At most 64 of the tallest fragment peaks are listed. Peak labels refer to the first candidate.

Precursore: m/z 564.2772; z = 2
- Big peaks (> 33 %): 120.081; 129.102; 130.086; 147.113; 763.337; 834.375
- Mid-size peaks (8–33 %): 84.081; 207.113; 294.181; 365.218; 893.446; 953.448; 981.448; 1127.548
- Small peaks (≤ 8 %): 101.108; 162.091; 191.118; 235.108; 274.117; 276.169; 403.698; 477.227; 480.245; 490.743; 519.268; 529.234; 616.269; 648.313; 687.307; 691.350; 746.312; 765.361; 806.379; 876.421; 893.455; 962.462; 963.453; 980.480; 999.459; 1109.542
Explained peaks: imm F (120.081), y1 (147.113), y1-17 (130.086), b7 (763.337), y1-18 (129.102), b8 (834.375), imm K-17 (84.081), parent (1127.548), b9 (981.448), a9 (953.448), a2 (207.113), y3 (365.218), y2 (294.181), y8 (893.446), b2 (235.108), y9 (980.480), a8 (806.379), y2-18 (276.169), y9^2 (490.743), y9-17 (963.453), b5 (519.268), y4 (480.245), b7-17 (746.312), y8-17 (876.421), imm K (101.108), b3-18 (274.117), y9-18 (962.462), b6 (648.313)
Call: FSGAREDAFK
Probability: 99%
Other possibilities: none in contention
Elemental formula: C50H74N14O16 | Calculated monoisotopic mass: 1126.5407 Da | Error: -0.8 ppm | Bond coverage: 7 of 9 | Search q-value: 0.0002 | From protein: Superoxide dismutase (BJF96_g6510, A0A2J8FSM9) | Species: Verticillium dahliae

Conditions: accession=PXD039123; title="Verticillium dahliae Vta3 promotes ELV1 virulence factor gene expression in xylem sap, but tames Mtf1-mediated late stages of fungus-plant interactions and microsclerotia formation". Sampled organism(s): Verticillium dahliae JR2. The sample: strain: JR2; material: mycelium; medium: potato dextrose medium; time: 5 days growth; extract: GFP-Trap pull-down eluate. The peptides result from digestion with trypsin. Data acquired on Q Exactive HF. These are deconvoluted peaks, so an ion of higher charge, the precursor included, can appear at its 1+ m/z.